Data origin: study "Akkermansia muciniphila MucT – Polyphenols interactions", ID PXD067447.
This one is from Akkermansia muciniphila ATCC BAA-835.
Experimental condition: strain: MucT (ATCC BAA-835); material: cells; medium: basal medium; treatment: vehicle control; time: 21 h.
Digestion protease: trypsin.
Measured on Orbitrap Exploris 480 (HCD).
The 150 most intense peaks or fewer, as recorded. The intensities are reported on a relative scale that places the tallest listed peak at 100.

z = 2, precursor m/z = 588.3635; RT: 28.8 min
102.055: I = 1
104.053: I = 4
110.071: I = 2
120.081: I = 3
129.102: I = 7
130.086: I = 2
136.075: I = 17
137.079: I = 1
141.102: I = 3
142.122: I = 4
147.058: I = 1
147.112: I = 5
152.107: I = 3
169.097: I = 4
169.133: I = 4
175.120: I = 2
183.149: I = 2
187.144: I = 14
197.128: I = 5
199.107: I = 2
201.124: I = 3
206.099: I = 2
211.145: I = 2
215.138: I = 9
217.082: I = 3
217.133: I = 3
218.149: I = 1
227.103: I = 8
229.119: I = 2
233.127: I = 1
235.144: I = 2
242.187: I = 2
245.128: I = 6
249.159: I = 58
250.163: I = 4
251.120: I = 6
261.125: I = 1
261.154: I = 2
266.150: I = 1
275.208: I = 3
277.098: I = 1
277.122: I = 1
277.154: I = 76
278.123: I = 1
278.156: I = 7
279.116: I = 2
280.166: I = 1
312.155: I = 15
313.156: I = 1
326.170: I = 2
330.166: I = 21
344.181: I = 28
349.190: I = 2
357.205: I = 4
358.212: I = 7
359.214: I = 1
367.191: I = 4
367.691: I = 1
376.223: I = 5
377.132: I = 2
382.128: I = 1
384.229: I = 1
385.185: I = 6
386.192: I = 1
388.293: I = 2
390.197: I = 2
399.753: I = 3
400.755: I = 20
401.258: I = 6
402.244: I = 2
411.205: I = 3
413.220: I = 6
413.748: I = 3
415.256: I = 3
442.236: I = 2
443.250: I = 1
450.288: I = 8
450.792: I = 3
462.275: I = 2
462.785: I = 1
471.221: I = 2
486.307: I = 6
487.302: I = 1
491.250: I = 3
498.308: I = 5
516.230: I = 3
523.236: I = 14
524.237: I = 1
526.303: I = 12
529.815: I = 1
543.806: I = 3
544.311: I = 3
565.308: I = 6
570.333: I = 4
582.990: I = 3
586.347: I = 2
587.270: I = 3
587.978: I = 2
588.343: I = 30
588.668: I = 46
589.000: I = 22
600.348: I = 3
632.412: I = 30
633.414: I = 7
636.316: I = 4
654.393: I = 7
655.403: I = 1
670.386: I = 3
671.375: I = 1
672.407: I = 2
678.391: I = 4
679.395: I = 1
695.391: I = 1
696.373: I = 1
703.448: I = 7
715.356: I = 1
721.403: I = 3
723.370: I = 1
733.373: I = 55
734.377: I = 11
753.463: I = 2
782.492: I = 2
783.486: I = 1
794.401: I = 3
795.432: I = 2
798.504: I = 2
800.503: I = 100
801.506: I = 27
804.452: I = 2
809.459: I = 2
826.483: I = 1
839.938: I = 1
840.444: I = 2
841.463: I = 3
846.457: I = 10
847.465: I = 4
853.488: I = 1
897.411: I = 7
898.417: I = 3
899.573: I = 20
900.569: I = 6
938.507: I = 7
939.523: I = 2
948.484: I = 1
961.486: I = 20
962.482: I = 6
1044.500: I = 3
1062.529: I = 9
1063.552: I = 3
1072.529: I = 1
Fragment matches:
147.112  y_1
275.208  y_2
388.293  y_3
632.412  y_5
703.448  y_6
800.503  y_7
400.755  y_7²⁺
899.573  y_8
450.288  y_8²⁺
277.154  b_2
376.223  b_3
544.311  b_5
129.102  y_1-H2O
130.086  y_1-NH3
358.212  b_3-H2O
526.303  b_5-H2O
249.159  a_2
141.102  int PA-CO
169.097  int PA
169.133  int VP-CO
197.128  int VP
217.133  int PF-CO
242.187  int LK
245.128  int PF
266.150  int PAP
413.220  int PAPF
486.307  int PFLK
654.393  int PAPFLK
120.081  immonium F
136.075  immonium Y
137.079  immonium Y+i
250.163  a_2+i
278.156  b_2+i
359.214  b_3-H2O+i
401.258  y_7²⁺+i
450.792  y_8²⁺+i
633.414  y_5+i
655.403  int PAPFLK+i
801.506  y_7+i
900.569  y_8+i
Likeliest peptide: LYVPAPFLKK [high]
Modified residues: none
Formula: C60H94N12O12
Precursor mass error: +0.9 ppm
Matched intensity: 48%
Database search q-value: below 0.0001
Protein match: Beta-galactosidase (Amuc_0771, B2UQ71)
Location: 594-603
Protein's organism: Akkermansia muciniphila
Residues the ladder does not order: L1-Y2, P6-F7